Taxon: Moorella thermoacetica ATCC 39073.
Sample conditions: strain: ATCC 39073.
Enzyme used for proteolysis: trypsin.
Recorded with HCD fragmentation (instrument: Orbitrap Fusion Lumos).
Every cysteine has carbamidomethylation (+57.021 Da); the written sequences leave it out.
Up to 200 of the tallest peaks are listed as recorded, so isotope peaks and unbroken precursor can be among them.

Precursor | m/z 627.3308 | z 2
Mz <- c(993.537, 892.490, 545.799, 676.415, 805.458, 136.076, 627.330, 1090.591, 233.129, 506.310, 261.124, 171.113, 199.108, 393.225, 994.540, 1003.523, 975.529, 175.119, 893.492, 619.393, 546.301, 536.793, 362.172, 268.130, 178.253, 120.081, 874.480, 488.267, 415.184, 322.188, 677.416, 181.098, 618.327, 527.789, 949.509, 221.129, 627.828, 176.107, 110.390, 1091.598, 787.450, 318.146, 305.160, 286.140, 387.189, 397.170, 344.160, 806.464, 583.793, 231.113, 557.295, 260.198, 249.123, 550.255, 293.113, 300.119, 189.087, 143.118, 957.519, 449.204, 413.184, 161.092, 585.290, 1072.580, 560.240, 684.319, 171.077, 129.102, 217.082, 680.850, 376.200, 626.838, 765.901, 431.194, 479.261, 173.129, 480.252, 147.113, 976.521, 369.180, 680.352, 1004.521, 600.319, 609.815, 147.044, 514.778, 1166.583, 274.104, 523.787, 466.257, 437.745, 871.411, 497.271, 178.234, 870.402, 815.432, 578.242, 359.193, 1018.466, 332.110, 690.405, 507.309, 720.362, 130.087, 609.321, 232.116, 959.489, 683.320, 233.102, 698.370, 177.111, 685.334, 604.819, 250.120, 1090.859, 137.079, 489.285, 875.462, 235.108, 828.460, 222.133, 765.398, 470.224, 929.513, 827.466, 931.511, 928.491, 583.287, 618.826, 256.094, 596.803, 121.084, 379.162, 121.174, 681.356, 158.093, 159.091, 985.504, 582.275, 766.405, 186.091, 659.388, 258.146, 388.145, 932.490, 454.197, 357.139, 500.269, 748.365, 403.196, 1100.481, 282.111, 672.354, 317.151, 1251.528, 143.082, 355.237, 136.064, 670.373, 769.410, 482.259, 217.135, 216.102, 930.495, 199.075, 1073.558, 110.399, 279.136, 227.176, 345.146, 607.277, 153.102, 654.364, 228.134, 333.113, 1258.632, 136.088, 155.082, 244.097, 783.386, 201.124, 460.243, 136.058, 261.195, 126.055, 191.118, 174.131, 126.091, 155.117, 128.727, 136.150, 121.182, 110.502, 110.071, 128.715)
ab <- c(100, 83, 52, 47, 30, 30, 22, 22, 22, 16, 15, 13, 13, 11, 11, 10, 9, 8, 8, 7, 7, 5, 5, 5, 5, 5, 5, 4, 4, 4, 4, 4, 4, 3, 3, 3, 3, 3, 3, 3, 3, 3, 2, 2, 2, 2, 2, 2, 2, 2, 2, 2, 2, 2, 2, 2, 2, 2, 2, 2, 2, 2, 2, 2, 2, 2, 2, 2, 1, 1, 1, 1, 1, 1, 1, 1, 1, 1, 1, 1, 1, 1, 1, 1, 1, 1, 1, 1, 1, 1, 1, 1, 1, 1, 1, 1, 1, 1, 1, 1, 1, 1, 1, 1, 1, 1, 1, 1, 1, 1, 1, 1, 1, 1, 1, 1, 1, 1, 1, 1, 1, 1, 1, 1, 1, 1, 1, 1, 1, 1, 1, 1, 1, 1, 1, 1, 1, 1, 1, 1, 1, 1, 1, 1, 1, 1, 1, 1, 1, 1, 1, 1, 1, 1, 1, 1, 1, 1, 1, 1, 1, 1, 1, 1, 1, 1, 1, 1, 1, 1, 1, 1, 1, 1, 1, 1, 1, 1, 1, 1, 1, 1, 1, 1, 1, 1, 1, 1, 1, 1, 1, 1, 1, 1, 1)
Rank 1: YPTSEGLLAFR
Estimated confidence: very strong
Close rivals: nothing close
Cleavages seen: 10 of 10
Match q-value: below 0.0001
Precursor neutral mass: 1252.647 Da
Order not fixed by the main ion series: none
Fragment assignments: imm F 120.081, imm F+i 121.084, imm Y 136.076, imm Y+i 137.079, int(GL-CO) 143.118, y(1)-NH3 158.093, int(TS-CO) 161.092, int(TS-H2O) 171.077, int(GL) 171.113, y(1) 175.119, int(PT-H2O) 181.098, int(TS) 189.087, int(PT) 199.108, int(SE) 217.082, int(LL) 227.176, a(2) 233.129, int(SEG-H2O) 256.094, b(2) 261.124, int(PTS-H2O) 268.130, int(SEG) 274.104, int(PTS) 286.140, y(2)-NH3 305.160, y(2) 322.188, b(3)-H2O 344.160, int(GLLA) 355.237, b(3) 362.172, y(3)-NH3 376.200, int(SEGL) 387.189, y(3) 393.225, int(PTSE) 415.184, b(4)-H2O 431.194, y(8)-H2O^2 437.745, b(4) 449.204, y(9)-H2O^2 488.267, y(4)-NH3 489.285, y(9)^2 497.271, y(4) 506.310, y(4)+i 507.309, y(10)-H2O^2 536.793, y(10)^2 545.799, y(10)^2+i 546.301, a(5) 550.255, b(5)-H2O 560.240, b(5) 578.242, int(PTSEGL) 585.290, precursor-H2O^2 618.327, precursor-H2O^2+i 618.826, y(5) 619.393, precursor^2 627.330, precursor^2+i 627.828, y(6)-NH3 659.388, y(6) 676.415, y(6)+i 677.416, y(7)-H2O 787.450, y(7) 805.458, y(7)+i 806.464, y(8)-H2O 874.480, y(8)-NH3 875.462, y(8) 892.490, y(8)+i 893.492, y(9)-H2O 975.529, y(9) 993.537, y(9)+i 994.540, y(10)-H2O 1072.580, y(10)-NH3 1073.558, y(10) 1090.591, y(10)+i 1091.598